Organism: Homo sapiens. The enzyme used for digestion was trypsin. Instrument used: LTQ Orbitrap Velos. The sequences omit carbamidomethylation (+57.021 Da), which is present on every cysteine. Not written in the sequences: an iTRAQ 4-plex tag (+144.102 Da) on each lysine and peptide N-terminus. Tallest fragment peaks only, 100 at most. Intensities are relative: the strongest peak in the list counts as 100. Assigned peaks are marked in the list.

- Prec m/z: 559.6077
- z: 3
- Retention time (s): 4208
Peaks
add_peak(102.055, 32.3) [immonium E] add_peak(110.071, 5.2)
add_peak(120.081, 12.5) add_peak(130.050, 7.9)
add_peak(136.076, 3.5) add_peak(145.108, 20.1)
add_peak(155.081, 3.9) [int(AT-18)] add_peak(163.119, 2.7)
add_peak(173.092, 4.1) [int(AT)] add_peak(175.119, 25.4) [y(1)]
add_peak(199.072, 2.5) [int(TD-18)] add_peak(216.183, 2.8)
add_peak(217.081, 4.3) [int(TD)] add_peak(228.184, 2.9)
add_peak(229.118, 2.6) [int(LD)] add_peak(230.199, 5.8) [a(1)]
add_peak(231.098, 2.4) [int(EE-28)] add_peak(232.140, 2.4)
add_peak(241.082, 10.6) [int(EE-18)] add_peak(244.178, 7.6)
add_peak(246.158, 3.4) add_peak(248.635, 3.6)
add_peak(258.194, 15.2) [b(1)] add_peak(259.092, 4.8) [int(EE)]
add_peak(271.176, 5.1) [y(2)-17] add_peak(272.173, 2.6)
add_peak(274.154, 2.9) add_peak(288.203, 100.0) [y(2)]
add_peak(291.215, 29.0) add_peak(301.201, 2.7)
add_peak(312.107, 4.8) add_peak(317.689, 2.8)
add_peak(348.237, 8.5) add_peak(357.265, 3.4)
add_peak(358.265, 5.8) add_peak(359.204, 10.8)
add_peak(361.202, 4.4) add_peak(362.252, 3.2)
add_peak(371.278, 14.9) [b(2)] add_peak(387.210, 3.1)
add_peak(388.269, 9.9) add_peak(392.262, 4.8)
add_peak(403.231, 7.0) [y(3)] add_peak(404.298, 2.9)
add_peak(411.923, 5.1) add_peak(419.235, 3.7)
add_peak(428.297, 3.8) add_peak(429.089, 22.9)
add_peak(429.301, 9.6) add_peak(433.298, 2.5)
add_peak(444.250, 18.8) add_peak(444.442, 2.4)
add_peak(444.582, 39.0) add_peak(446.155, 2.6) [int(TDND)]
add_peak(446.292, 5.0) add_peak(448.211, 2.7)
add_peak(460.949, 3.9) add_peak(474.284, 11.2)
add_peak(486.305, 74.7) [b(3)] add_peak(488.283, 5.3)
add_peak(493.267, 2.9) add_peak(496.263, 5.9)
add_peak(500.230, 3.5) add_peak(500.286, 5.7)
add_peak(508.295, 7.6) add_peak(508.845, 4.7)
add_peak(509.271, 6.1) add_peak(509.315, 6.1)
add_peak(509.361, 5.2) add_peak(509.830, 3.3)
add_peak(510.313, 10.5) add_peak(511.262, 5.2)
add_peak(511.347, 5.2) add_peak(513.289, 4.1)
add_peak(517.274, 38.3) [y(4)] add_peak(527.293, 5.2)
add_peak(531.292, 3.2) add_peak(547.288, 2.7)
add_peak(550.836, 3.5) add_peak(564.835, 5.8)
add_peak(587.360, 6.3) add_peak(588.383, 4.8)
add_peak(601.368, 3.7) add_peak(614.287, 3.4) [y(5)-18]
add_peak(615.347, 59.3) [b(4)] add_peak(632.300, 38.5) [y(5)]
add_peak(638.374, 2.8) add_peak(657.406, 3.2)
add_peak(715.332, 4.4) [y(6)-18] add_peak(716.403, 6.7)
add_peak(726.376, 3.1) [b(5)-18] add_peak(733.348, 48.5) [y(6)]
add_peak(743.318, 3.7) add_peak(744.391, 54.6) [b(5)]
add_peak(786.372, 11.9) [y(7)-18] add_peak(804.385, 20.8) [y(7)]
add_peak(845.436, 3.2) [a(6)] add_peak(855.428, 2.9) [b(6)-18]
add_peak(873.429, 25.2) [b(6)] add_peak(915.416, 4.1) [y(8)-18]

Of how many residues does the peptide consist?
13 residues long.

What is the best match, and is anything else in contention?
LLDEEEATDNDLR
Reliability: 99%
Not ruled out: nothing close

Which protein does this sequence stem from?
Programmed cell death 6-interacting protein (PDCD6IP, Q8WUM4), residues 457 to 469.

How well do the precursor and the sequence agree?
Calculated m/z 559.6080 implies an error of -0.6 ppm.

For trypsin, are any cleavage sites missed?
None present.